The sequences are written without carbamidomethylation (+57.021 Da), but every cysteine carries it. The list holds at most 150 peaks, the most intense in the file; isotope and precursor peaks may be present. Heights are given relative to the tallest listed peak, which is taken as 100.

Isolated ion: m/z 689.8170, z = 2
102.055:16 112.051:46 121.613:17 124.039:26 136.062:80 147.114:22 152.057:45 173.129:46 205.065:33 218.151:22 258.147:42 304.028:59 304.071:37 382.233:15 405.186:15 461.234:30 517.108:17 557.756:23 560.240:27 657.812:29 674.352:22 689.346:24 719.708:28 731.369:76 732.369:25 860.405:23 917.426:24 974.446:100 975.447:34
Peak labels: 147.114 [y1], 218.151 [y2], 461.234 [y4], 674.352 [y7], 731.369 [y8], 860.405 [y9], 917.426 [y10], 974.446 [y11], 258.147 [b3], 405.186 [b4], 173.129 [a2], 205.065 [int. GM(ox)], 102.055 [immonium E], 732.369 [y8 iso1], 975.447 [y11 iso1]
Proposed peptide: SLGM(ox)GGEGGGVDQAK
Reliability: 99%
Mods: oxidation on M4 | Molecular formula: C54H91N17O23S | Calculated monoisotopic mass: 1377.6194 Da | Mass error: +0.0 ppm | Bonds covered: 9 of 14 | Taxon: Toxoplasma gondii | Neutral mass: 1377.619 Da | Peptide ends: one end was not made by the enzyme | Residues whose order the peaks leave open: S1-G3, G9-V11, D12-Q13

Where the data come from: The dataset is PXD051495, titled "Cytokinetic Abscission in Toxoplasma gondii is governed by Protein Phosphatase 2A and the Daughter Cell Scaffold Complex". organism=Toxoplasma gondii. The study characterizes a predicted protein phosphatase 2A complex (PP2A-2) and Daughter Cell Scaffold proteins needed for cytokinetic abscission in Toxoplasma gondii tachyzoites. Co-immunoprecipitation of epitope-tagged PP2A-A2 (myc) and PP2A-C2 (Ty) from conditional knockdown strains, with the parental DiCre strain as control, was analysed by mass spectrometry to find interacting partners, in one biological replicate; the soluble input fraction was also analysed. Parasite lysates immunoprecipitated with anti-Ty or anti-myc on protein A beads; iST kit (IP) or urea/trypsin in-solution digestion (input); nanoLC C18 90 min gradient, Q Exactive HF, data-dependent HCD. For digestion, trypsin was used. Measurements were performed with Q Exactive HF as the instrument.